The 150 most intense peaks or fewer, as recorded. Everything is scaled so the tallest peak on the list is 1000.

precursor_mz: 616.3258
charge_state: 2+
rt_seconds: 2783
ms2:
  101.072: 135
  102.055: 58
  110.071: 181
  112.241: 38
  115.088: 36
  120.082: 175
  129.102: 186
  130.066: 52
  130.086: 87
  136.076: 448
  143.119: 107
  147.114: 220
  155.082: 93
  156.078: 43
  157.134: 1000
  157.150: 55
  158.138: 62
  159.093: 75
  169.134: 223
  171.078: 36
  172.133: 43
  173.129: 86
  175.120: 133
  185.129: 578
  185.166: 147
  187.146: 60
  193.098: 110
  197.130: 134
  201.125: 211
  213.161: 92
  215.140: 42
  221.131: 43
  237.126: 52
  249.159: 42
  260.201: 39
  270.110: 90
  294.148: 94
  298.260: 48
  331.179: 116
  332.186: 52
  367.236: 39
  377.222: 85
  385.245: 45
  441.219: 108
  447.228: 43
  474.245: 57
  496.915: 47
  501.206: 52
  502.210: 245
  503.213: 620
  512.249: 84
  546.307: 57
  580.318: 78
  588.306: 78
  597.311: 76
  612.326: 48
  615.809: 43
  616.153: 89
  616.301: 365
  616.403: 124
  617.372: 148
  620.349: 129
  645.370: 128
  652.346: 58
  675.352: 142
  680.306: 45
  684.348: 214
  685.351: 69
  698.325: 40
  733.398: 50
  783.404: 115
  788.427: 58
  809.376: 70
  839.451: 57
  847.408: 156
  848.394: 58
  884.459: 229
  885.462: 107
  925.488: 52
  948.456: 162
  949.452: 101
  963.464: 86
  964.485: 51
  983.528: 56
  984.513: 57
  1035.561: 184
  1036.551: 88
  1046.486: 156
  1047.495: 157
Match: ALVTYSGVFM(+15.99)K - high
Modifications: oxidation on M10
Theoretical neutral mass: 1230.6318 Da
Share of listed intensity explained: 40%
Source protein: Mitochondrial pyruvate carrier 1 (MPC1, P53157)
Residues: 62-72
Organism: Saccharomyces cerevisiae
Stretches of unproven order: A1-L2, G7-V8
Peak assignments: 120.082 (imm. F), 129.102 (y1-H2O), 130.086 (y1-NH3), 136.076 (imm. Y), 147.114 (y1), 157.134 (a2), 158.138 (a2 M+1), 185.129 (b2), 294.148 (y2), 367.236 (b4-H2O), 377.222 (y3-CH4SO), 385.245 (b4), 441.219 (y3), 597.311 (y5), 684.348 (y6), 685.351 (y6 M+1), 783.404 (y7-CH4SO), 847.408 (y7), 884.459 (y8-CH4SO), 885.462 (y8-CH4SO M+1), 948.456 (y8), 949.452 (y8 M+1), 983.528 (y9-CH4SO)

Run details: The sample analysed here came from Saccharomyces cerevisiae. The sample: material: mitochondria; genotype: wild type; method: Orbitrap Exploris 480, DDA positive mode. Digestion of the proteins employed trypsin. MS/MS fragmentation: HCD.